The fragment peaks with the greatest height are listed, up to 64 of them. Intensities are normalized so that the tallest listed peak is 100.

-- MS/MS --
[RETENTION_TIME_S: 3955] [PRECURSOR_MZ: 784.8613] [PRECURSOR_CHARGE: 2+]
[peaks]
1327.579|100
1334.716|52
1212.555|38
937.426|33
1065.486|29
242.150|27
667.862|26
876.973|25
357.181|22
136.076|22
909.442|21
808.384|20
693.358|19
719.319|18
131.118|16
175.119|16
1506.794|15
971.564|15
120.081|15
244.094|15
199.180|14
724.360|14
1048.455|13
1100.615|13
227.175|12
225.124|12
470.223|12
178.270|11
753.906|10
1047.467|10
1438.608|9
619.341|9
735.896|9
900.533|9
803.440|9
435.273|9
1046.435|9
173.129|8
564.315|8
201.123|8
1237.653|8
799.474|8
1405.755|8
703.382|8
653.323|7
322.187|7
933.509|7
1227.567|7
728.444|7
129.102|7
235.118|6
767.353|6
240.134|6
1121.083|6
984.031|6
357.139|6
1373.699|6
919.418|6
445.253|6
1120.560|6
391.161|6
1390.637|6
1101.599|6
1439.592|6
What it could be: {"IQDFQEDEELFR": "99%"}
Calculated monoisotopic mass: 1567.7155 Da; Share of listed intensity explained: 47%; Taxon: Mus musculus; Measured neutral mass: 1567.708 Da
What each peak is: imm. F = 120.081, y1 = 175.119, b2-NH3 = 225.124, b2 = 242.150, internal QD = 244.094, y2 = 322.187, b3 = 357.181, internal QDF = 391.161, y3 = 435.273, y4 = 564.315, y5 = 693.358, y11-H2O++ = 719.319, y6 = 808.384, y7-H2O = 919.418, y7 = 937.426, y8-H2O = 1047.467, y8-NH3 = 1048.455, y8 = 1065.486, y9 = 1212.555, y10 = 1327.579, y11-NH3 = 1438.608
Apparently also in the isolation window: ISGETIFVTAPHEATAGIIGVNR [z=3] - b2 = 201.123, y4 = 445.253, y7 = 728.444, y9 = 900.533, y10 = 971.564, y11 = 1100.615, y13 = 1334.716, y14 = 1405.755, y15 = 1506.794

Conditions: In terms of species, the sample is from Mus musculus. Sample details: material: kidney; time: adult; extract: 80S ribosome (monosome) proteins. Proteolysis was carried out with trypsin. Tandem mass spectra were obtained on Orbitrap Fusion Lumos by means of HCD fragmentation.